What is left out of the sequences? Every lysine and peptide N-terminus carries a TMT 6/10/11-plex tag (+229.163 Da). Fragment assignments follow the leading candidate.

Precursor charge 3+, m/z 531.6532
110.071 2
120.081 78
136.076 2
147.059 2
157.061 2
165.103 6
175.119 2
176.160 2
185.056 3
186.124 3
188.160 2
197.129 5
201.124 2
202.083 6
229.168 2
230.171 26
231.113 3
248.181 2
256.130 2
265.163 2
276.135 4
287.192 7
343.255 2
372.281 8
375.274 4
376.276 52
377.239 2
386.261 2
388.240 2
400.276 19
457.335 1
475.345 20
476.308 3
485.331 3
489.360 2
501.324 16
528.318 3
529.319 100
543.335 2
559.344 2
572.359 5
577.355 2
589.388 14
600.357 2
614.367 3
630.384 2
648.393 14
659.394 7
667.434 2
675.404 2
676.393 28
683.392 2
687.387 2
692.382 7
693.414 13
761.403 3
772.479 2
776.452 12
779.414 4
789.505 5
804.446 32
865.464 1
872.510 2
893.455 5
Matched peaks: imm F at 120.08; internal IS at 201.12; internal SN at 202.08; whole tag at 230.17; internal FQ at 276.14; b1 at 287.19; a2 at 372.28; y1 at 376.28; b2 at 400.28; y2-H2O at 457.34; y2 at 475.35; a3 at 501.32; b3 at 529.32; y3-NH3 at 572.36; y3 at 589.39; a4 at 648.39; y4-NH3 at 659.39; b4 at 676.39; y5-NH3 at 772.48; a5 at 776.45; y5 at 789.51; b5 at 804.45
Putative IDs:
  GLEFQISNVK (confident, 99%)
Mods: only the fixed ones; Chemical formula: C67[13C]8H123N15[15N]2O20; Error: +2.4 ppm; Explained intensity: 80%; Species: Homo sapiens; Order taken from the database: I6-S7

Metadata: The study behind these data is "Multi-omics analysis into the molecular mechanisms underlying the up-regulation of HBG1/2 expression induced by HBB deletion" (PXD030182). The biological source of the sample is Homo sapiens. FASP trypsin digestion, 6-plex TMT labelling, HPLC peptide fractionation, TiO2 phosphopeptide enrichment; nano-LC (EASY-nLC 1000) C18 gradient with formic acid/acetonitrile, Orbitrap Exploris 480, DDA top-15 HCD. Proteolytic enzyme: trypsin. These are HCD spectra.